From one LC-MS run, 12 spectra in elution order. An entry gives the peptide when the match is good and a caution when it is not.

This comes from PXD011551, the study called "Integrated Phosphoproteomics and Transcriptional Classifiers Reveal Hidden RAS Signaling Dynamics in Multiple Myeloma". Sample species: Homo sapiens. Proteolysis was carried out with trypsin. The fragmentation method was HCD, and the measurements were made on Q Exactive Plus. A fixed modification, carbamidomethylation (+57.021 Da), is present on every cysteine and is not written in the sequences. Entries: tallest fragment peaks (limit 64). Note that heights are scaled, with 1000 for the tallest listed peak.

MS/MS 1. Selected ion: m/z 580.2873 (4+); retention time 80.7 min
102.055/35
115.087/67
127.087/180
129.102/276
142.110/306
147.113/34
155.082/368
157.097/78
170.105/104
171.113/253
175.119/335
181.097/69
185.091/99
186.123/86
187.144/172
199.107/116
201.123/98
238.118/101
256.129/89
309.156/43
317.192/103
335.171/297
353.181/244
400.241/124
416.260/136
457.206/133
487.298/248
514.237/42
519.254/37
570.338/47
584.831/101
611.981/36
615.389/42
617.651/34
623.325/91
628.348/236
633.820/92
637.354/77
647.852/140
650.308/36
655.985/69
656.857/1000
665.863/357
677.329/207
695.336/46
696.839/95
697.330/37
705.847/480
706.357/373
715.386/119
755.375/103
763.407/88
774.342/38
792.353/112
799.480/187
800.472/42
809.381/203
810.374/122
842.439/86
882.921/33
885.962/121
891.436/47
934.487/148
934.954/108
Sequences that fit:
#1 PGPTPSGTNVGSSGRS(+79.97)PSKAVAAR 0.80
#2 PGPTPSGTNVGSS(+79.97)GRSPSKAVAAR 0.20
Too few site-determining ions to place the modification firmly.
Fragment assignments for the leading candidate:
| m/z | ion |
|---|---|
| 656.857 | y14-H3PO4++ |
| 705.847 | y14++ |
| 155.082 | b2+ |
| 175.119 | y1+ |
| 335.171 | b4-H2O+ |
| 129.102 | internal-VG-CO |
| 171.113 | internal-AV |
| 487.298 | y5+ |
| 353.181 | b4+ |
| 628.348 | y13-H3PO4++ |
| 677.329 | y13++ |
| 809.381 | b9+ |
| 799.480 | y8+ |
| 127.087 | a2+ |
| 934.487 | y20-H3PO4++ |
| 416.260 | y4+ |
| 457.206 | internal-PSGTN |
| 400.241 | y8++ |
| 885.962 | y19-H3PO4++ |
| 199.107 | internal-PT |
| 792.353 | b9-NH3+ |
| 934.954 | y19++ |
| 317.192 | y3+ |
| 755.375 | y15++ |
| 238.118 | internal-GPT-H2O |
| 584.831 | y12-H3PO4++ |
| 185.091 | internal-PS |
| 696.839 | y14-H2O++ |
| 633.820 | y12++ |
| 256.129 | internal-GPT |
| 763.407 | y16-H3PO4++ |
| 842.439 | y18-H3PO4++ |
| 157.097 | internal-VG |
| 655.985 | y20+++ |
| 181.097 | internal-PT-H2O |
| 891.436 | y18++ |
| 695.336 | b8+ |
| 615.389 | y6+ |
| 519.254 | b6-H2O+ |
| 697.330 | y14-NH3++ |
| 882.921 | y18-NH3++ |

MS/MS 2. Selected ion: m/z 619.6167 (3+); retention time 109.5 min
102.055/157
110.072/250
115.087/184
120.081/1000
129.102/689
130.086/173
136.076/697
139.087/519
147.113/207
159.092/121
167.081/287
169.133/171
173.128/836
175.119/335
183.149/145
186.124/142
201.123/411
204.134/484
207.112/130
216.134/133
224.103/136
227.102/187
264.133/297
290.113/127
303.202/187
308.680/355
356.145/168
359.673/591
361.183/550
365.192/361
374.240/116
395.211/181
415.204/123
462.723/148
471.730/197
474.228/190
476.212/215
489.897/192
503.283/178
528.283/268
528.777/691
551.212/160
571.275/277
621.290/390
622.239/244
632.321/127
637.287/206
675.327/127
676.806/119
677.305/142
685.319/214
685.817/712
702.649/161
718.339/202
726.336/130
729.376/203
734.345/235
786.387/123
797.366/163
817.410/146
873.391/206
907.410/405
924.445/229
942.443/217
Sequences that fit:
#1 FSKEEPVSS(+79.97)GPEEAVGK 0.60
#2 FSKEEPVS(+79.97)SGPEEAVGK 0.35
Too few site-determining ions to place the modification firmly.
Fragment assignments for the leading candidate:
| m/z | ion |
|---|---|
| 120.081 | imm(F) |
| 129.102 | y1-H2O+ |
| 359.673 | b6++ |
| 204.134 | y2+ |
| 621.290 | b5+ |
| 365.192 | y7++ |
| 942.443 | y10-H3PO4+ |
| 147.113 | y1+ |
| 729.376 | y7+ |
| 718.339 | b6+ |
| 471.730 | y10-H3PO4++ |
| 474.228 | b4-H2O+ |
| 303.202 | y3+ |
| 503.283 | y5+ |
| 130.086 | y1-NH3+ |
| 356.145 | internal-EEP |
| 102.055 | imm(E) |
| 817.410 | b7+ |
| 186.124 | y2-H2O+ |
| 207.112 | a2+ |
| 632.321 | y6+ |
| 374.240 | y4+ |

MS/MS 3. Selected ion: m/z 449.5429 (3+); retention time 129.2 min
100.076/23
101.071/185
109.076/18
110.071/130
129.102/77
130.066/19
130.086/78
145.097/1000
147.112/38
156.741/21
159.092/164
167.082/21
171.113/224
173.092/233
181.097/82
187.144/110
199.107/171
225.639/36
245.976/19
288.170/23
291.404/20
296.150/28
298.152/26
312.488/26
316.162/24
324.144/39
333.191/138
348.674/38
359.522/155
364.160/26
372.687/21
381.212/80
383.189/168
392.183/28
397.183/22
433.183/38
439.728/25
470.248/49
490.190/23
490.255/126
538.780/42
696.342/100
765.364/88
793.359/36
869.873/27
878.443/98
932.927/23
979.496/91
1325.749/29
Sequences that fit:
#1 TAPTLS(+79.97)PEHWK 0.99
Matched intensity: 77%
Fragment assignments:
| m/z | ion |
|---|---|
| 145.097 | a2+ |
| 173.092 | b2+ |
| 171.113 | internal-PT-CO |
| 199.107 | internal-PT |
| 383.189 | y6-H3PO4++ |
| 159.092 | imm(W) |
| 333.191 | y2+ |
| 110.071 | imm(H) |
| 490.255 | y8-H3PO4++ |
| 696.342 | y5+ |
| 878.443 | y7-H3PO4+ |
| 979.496 | y8-H3PO4+ |
| 765.364 | y6-H3PO4+ |
| 181.097 | internal-PT-H2O |
| 130.086 | y1-NH3+ |
| 129.102 | y1-H2O+ |
| 470.248 | y3+ |
| 538.780 | y9-H3PO4++ |
| 324.144 | internal-HW |
| 348.674 | y5++ |
| 147.112 | y1+ |
| 296.150 | internal-HW-CO |
| 392.183 | y9+++ |
| 364.160 | internal-PEH |
| 439.728 | y7-H3PO4++ |
| 316.162 | y2-NH3+ |

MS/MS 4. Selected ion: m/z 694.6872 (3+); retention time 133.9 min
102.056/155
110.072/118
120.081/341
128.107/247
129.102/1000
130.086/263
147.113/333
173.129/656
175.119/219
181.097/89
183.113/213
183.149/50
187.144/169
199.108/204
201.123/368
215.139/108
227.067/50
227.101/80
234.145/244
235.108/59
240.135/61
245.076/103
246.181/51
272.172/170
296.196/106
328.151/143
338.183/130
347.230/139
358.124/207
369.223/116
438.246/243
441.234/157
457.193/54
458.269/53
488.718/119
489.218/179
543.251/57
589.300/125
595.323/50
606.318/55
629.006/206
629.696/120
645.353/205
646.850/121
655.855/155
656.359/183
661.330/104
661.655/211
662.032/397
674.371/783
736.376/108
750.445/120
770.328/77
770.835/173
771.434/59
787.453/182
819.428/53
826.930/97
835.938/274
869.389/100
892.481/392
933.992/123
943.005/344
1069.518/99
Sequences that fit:
#1 VTLEARNS(+79.97)SEKLPTELSK 0.50
#2 VTLEARNSS(+79.97)EKLPTELSK 0.45
Too few site-determining ions to place the modification firmly.
Fragment assignments for the leading candidate:
| m/z | ion |
|---|---|
| 129.102 | y1-H2O+ |
| 674.371 | y6+ |
| 173.129 | a2+ |
| 662.032 | precursor-H3PO4+++ |
| 892.481 | y16-H3PO4++ |
| 201.123 | b2+ |
| 943.005 | y17-H3PO4++ |
| 147.113 | y1+ |
| 835.938 | y15-H3PO4++ |
| 130.086 | y1-NH3+ |
| 234.145 | y2+ |
| 183.113 | b2-H2O+ |
| 199.108 | internal-PT |
| 656.359 | y6-H2O+ |
| 787.453 | y7+ |
| 187.144 | internal-TL-CO |
| 441.234 | internal-LPTE |
| 655.855 | b12-H3PO4++ |
| 102.056 | imm(E) |
| 328.151 | internal-PTE |
| 347.230 | y3+ |
| 215.139 | internal-TL |
| 296.196 | b3-H2O+ |
| 1069.518 | b10-H3PO4+ |
| 181.097 | internal-PT-H2O |
| 819.428 | b15-H3PO4++ |

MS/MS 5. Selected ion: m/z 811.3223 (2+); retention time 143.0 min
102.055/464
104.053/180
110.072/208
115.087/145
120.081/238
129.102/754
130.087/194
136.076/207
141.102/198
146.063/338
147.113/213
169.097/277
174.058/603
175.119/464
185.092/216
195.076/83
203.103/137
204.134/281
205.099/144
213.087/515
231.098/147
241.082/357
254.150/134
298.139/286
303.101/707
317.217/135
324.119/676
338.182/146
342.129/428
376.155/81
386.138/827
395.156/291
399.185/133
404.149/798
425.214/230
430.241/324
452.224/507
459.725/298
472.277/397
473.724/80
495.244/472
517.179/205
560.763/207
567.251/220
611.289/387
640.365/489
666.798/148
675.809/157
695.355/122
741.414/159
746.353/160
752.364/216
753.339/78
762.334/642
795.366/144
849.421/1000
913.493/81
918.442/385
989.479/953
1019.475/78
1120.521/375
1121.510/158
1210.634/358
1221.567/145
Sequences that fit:
#1 (+42.01)-METMAS(+79.97)PGKDNYR 0.99
Matched intensity: 60%
Fragment assignments:
| m/z | ion |
|---|---|
| 849.421 | y7+ |
| 989.479 | y9-H3PO4+ |
| 386.138 | b3-H2O+ |
| 404.149 | b3+ |
| 303.101 | b2+ |
| 762.334 | precursor-H3PO4++ |
| 174.058 | b1+ |
| 213.087 | internal-ET-H2O |
| 452.224 | y3+ |
| 495.244 | y9-H3PO4++ |
| 175.119 | y1+ |
| 102.055 | imm(E) |
| 611.289 | y11-H3PO4++ |
| 918.442 | y8-H3PO4+ |
| 1120.521 | y10-H3PO4+ |
| 146.063 | a1+ |
| 459.725 | y8-H3PO4++ |
| 425.214 | y7++ |
| 567.251 | y4+ |
| 752.364 | y6+ |
| 136.076 | imm(Y) |
| 560.763 | y10-H3PO4++ |
| 517.179 | b4-H2O+ |
| 104.053 | imm(M) |
| 675.809 | y12-H3PO4++ |
| 231.098 | internal-ET |
| 338.182 | y2+ |
| 1221.567 | y11-H3PO4+ |
| 203.103 | internal-ET-CO |
| 376.155 | a3+ |

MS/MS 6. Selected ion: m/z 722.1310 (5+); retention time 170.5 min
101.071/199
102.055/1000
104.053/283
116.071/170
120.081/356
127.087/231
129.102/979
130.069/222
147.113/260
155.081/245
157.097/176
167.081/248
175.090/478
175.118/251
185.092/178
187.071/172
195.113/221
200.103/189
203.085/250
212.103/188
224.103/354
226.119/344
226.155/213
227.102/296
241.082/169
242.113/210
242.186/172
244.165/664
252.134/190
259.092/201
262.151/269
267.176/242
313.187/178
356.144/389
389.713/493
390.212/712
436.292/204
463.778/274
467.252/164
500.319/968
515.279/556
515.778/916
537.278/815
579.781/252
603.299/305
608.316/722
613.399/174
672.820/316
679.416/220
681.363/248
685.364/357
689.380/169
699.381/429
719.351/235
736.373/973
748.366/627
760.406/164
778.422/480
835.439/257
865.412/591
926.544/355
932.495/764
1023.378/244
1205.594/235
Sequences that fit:
#1 KLPPPPPQAPPEEENES(+79.97)EPEEPSGVEGAAFQSR 0.90
Matched intensity: 40%
Fragment assignments:
| m/z | ion |
|---|---|
| 102.055 | imm(E) |
| 736.373 | y7+ |
| 537.278 | y4+ |
| 608.316 | y5+ |
| 390.212 | y3+ |
| 865.412 | y8+ |
| 356.144 | internal-PEE |
| 120.081 | imm(F) |
| 926.544 | b9+ |
| 224.103 | internal-PSG-H2O |
| 603.299 | y12++ |
| 463.778 | b9++ |
| 262.151 | y2+ |
| 175.118 | y1+ |
| 681.363 | b13-NH3++ |
| 267.176 | b5++ |
| 1205.594 | y12+ |
| 719.351 | y7-NH3+ |
| 242.113 | internal-PSG |
| 436.292 | b4+ |
| 101.071 | imm(Q) |
| 200.103 | internal-GAA |
| 242.186 | b2+ |

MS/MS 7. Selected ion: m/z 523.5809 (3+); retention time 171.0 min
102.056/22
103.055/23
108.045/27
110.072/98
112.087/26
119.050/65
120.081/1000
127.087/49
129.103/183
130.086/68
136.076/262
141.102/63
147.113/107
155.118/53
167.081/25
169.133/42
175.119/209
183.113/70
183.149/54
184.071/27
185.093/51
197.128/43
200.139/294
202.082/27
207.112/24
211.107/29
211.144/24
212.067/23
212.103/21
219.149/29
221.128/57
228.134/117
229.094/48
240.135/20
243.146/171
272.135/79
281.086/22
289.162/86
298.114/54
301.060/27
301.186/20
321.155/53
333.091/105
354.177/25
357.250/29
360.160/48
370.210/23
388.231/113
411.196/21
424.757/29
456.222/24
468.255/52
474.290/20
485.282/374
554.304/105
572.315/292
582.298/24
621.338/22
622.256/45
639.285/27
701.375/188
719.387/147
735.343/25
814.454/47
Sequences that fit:
#1 NLNNS(+79.97)NLFSPVNR 0.99
Matched intensity: 64%
Fragment assignments:
| m/z | ion |
|---|---|
| 120.081 | imm(F) |
| 485.282 | y4+ |
| 200.139 | a2+ |
| 572.315 | y5+ |
| 175.119 | y1+ |
| 701.375 | y6-H2O+ |
| 243.146 | y4++ |
| 719.387 | y6+ |
| 228.134 | b2+ |
| 388.231 | y3+ |
| 554.304 | y5-H2O+ |
| 289.162 | y2+ |
| 272.135 | y2-NH3+ |
| 468.255 | y4-NH3+ |
| 185.093 | internal-SP |
| 229.094 | internal-NN |
| 814.454 | y7-H2O+ |
| 197.128 | internal-PV |
| 169.133 | internal-PV-CO |
| 211.107 | b2-NH3+ |
| 639.285 | b6-H3PO4+ |
| 112.087 | imm(R-NH3) |
| 167.081 | internal-SP-H2O |
| 456.222 | b4+ |

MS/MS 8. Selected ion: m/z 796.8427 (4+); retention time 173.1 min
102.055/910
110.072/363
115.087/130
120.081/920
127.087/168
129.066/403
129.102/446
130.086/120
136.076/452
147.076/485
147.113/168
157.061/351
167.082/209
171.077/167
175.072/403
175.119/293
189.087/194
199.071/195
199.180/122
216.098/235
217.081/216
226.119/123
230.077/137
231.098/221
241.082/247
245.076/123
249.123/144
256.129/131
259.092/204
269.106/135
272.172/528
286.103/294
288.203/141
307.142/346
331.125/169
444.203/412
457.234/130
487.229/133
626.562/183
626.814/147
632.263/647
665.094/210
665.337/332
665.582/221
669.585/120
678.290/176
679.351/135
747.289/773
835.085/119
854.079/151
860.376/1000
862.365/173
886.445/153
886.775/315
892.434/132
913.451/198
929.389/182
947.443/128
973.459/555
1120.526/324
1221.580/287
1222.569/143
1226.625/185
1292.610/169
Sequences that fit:
#1 SSEGSQQRS(+79.97)PSYTNDSTATFIIDGMHCK 0.55
#2 SSEGSQQRSPS(+79.97)YTNDSTATFIIDGMHCK 0.15
#3 SSEGS(+79.97)QQRSPSYTNDSTATFIIDGMHCK 0.05
Too few site-determining ions to place the modification firmly.
Fragment assignments for the leading candidate:
| m/z | ion |
|---|---|
| 860.376 | b8+ |
| 120.081 | imm(F) |
| 102.055 | imm(E) |
| 747.289 | y6+ |
| 632.263 | y5+ |
| 973.459 | y8+ |
| 147.076 | a2+ |
| 136.076 | imm(Y) |
| 129.102 | y1-H2O+ |
| 444.203 | y3+ |
| 175.072 | b2+ |
| 110.072 | imm(H) |
| 157.061 | b2-H2O+ |
| 307.142 | y2+ |
| 1120.526 | y9+ |
| 286.103 | b3-H2O+ |
| 1221.580 | y10+ |
| 216.098 | internal-SQ |
| 217.081 | internal-SE |
| 199.071 | internal-SE-H2O |
| 189.087 | internal-ST |
| 331.125 | internal-TND |
| 1292.610 | y11+ |
| 147.113 | y1+ |
| 171.077 | internal-ST-H2O |
| 249.123 | internal-TF |
| 230.077 | internal-ND |
| 269.106 | internal-MH |
| 487.229 | y8++ |
| 130.086 | y1-NH3+ |

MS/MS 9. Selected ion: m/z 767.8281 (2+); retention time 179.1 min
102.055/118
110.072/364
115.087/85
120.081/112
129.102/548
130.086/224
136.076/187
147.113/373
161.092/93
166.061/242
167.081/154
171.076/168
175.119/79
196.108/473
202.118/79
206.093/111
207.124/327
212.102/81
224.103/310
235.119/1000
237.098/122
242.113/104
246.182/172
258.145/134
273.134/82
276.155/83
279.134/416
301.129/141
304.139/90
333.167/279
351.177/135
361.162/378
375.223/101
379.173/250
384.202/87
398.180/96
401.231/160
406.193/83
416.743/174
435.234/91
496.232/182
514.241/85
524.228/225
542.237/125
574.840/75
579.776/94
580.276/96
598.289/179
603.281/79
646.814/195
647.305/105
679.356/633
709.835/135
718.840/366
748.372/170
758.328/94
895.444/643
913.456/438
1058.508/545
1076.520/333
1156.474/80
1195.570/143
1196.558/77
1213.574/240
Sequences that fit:
#1 GSPHYFS(+79.97)PFRPY 0.99
Matched intensity: 57%
Fragment assignments:
| m/z | ion |
|---|---|
| 235.119 | internal-PH |
| 895.444 | y7-H3PO4+ |
| 679.356 | y5+ |
| 1058.508 | y8-H3PO4+ |
| 279.134 | y2+ |
| 361.162 | b4-H2O+ |
| 718.840 | precursor-H3PO4++ |
| 110.072 | imm(H) |
| 207.124 | internal-PH-CO |
| 224.103 | b3-H2O+ |
| 379.173 | b4+ |
| 524.228 | b5-H2O+ |
| 646.814 | y10-H3PO4++ |
| 136.076 | imm(Y) |
| 598.289 | y9-H3PO4++ |
| 748.372 | y6-H3PO4+ |
| 401.231 | internal-PFR |
| 1195.570 | y9-H3PO4+ |
| 301.129 | internal-HY |
| 351.177 | a4+ |
| 542.237 | b5+ |
| 120.081 | imm(F) |
| 242.113 | b3+ |
| 398.180 | internal-PHY |
| 580.276 | b10-H3PO4++ 13C |
| 579.776 | b10-H3PO4++ |
| 758.328 | b7-H3PO4+ |
| 435.234 | y3+ |
| 514.241 | a5+ |
| 273.134 | internal-HY-CO |

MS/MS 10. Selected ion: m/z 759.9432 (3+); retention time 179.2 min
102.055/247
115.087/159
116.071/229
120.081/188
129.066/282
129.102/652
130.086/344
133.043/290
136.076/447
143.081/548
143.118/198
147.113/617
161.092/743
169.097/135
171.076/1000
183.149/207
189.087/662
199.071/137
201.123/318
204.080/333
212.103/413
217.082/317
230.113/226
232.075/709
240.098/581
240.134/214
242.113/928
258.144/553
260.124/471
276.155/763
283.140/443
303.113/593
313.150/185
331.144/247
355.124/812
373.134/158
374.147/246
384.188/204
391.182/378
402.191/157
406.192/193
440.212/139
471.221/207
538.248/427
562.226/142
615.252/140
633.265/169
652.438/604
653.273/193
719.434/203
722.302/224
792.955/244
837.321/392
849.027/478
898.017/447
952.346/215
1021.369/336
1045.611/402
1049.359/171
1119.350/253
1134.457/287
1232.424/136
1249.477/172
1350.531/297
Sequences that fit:
#1 TSAAACAVTDLS(+79.97)DDS(+79.97)DFDEK 0.95
Matched intensity: 65%
Fragment assignments:
| m/z | ion |
|---|---|
| 171.076 | b2-H2O+ |
| 242.113 | b3-H2O+ |
| 276.155 | y2+ |
| 161.092 | a2+ |
| 232.075 | internal-AC |
| 189.087 | b2+ |
| 129.102 | y1-H2O+ |
| 147.113 | y1+ |
| 303.113 | internal-AAC |
| 258.144 | y2-H2O+ |
| 143.081 | internal-AA |
| 260.124 | b3+ |
| 538.248 | y4+ |
| 212.103 | internal-SAA-H2O |
| 837.321 | y7-H3PO4+ |
| 391.182 | y3+ |
| 130.086 | y1-NH3+ |
| 204.080 | internal-AC-CO |
| 201.123 | internal-VT |
| 217.082 | internal-TD |
| 133.043 | imm(C(cam)) |
| 1119.350 | y9-H3PO4+ |
| 331.144 | internal-CAV |
| 102.055 | imm(E) |
| 374.147 | internal-AAAC |
| 230.113 | internal-SAA |
| 722.302 | y6-H3PO4+ |
| 952.346 | y8-H3PO4+ |
| 384.188 | b5-H2O+ |
| 653.273 | y5+ |
| 120.081 | imm(F) |
| 313.150 | b4-H2O+ |
| 633.265 | b7+ |
| 115.087 | internal-AA-CO |
| 562.226 | b6+ |
| 615.252 | b7-H2O+ |
| 199.071 | internal-TD-H2O |
| 1232.424 | y10-H3PO4+ |

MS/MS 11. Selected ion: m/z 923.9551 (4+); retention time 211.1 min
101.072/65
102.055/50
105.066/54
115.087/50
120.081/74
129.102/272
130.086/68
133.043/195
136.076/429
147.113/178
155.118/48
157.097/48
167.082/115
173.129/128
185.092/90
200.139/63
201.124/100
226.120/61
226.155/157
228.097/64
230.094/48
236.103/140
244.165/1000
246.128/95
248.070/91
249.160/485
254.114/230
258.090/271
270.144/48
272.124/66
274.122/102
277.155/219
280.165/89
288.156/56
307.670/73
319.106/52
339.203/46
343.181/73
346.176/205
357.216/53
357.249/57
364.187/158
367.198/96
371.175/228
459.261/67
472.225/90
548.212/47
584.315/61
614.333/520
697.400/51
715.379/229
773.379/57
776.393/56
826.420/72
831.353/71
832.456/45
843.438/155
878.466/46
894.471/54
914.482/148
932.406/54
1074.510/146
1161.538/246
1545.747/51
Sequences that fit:
#1 LYSISSQVSS(+79.97)AVMKSLLCLPSSISCAQTPCIPK 0.30
#2 LYSISSQVS(+79.97)SAVMKSLLCLPSSISCAQTPCIPK 0.30
#3 LYSISSQVSSAVMKS(+79.97)LLCLPSSISCAQTPCIPK 0.20
#4 LYSISS(+79.97)QVSSAVMKSLLCLPSSISCAQTPCIPK 0.05
Too few site-determining ions to place the modification firmly.
Fragment assignments for the leading candidate:
| m/z | ion |
|---|---|
| 244.165 | y2+ |
| 614.333 | y5+ |
| 249.160 | a2+ |
| 136.076 | imm(Y) |
| 129.102 | y1-H2O+ |
| 258.090 | internal-PC |
| 1161.538 | y10+ |
| 254.114 | internal-PSS-H2O |
| 715.379 | y6+ |
| 371.175 | internal-CLP |
| 277.155 | b2+ |
| 346.176 | b3-H2O+ |
| 133.043 | imm(C(cam)) |
| 147.113 | y1+ |
| 364.187 | b3+ |
| 226.155 | y2-H2O+ |
| 843.438 | y7+ |
| 914.482 | y8+ |
| 1074.510 | y9+ |
| 173.129 | internal-SI-CO |
| 167.082 | internal-PS-H2O |
| 274.122 | internal-LC |
| 201.124 | internal-SI |
| 246.128 | internal-LC-CO |
| 248.070 | internal-SC |
| 185.092 | internal-PS |
| 472.225 | internal-TPCI |
| 307.670 | y5++ |
| 826.420 | y7-NH3+ |
| 130.086 | y1-NH3+ |
| 459.261 | b4-H2O+ |
| 272.124 | internal-PSS |
| 101.072 | imm(Q) |
| 357.249 | y3+ |
| 773.379 | y14++ |
| 288.156 | internal-SIS |
| 319.106 | internal-SCA |
| 1545.747 | y14+ |
| 157.097 | internal-PS-CO |
| 270.144 | internal-SIS-H2O |
| 230.094 | internal-PC-CO |
| 878.466 | b8+ |

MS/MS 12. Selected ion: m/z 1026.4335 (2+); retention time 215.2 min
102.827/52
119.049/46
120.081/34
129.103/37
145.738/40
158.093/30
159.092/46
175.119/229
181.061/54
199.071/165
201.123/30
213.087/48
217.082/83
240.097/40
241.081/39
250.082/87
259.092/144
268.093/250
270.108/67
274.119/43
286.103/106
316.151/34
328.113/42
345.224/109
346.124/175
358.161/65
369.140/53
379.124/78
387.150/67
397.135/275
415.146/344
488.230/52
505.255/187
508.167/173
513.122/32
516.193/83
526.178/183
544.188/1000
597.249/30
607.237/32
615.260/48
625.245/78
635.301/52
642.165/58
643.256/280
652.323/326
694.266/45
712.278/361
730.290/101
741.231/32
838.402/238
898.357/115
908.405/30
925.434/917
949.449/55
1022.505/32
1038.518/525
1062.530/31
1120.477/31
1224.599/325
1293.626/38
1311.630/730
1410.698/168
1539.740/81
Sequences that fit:
#1 (+42.01)-SSS(+79.97)EEVSWISWFCGLR 0.80
#2 (+42.01)-SS(+79.97)SEEVSWISWFCGLR 0.10
#3 (+42.01)-S(+79.97)SSEEVSWISWFCGLR 0.10
Too few site-determining ions to place the modification firmly.
Fragment assignments for the leading candidate:
| m/z | ion |
|---|---|
| 544.188 | b5-H3PO4+ |
| 925.434 | y7+ |
| 1311.630 | y10+ |
| 1038.518 | y8+ |
| 415.146 | b4-H3PO4+ |
| 652.323 | y5+ |
| 1224.599 | y9+ |
| 643.256 | b6-H3PO4+ |
| 838.402 | y6+ |
| 175.119 | y1+ |
| 505.255 | y4+ |
| 1410.698 | y11+ |
| 199.071 | b2-H2O+ |
| 259.092 | internal-EE |
| 345.224 | y3+ |
| 286.103 | b3-H3PO4+ |
| 730.290 | b7-H3PO4+ |
| 217.082 | b2+ |
| 1539.740 | y12+ |
| 358.161 | internal-EEV |
| 642.165 | b5+ |
| 635.301 | y5-NH3+ |
| 488.230 | y4-NH3+ |
| 159.092 | imm(W) |
| 274.119 | internal-SW |
| 241.081 | internal-EE-H2O |
| 1293.626 | y10-H2O+ |
| 120.081 | imm(F) |
| 316.151 | internal-EVS |
| 513.122 | b4+ |
| 741.231 | b6+ |
| 908.405 | y7-NH3+ |
| 201.123 | internal-IS |
| 158.093 | y1-NH3+ |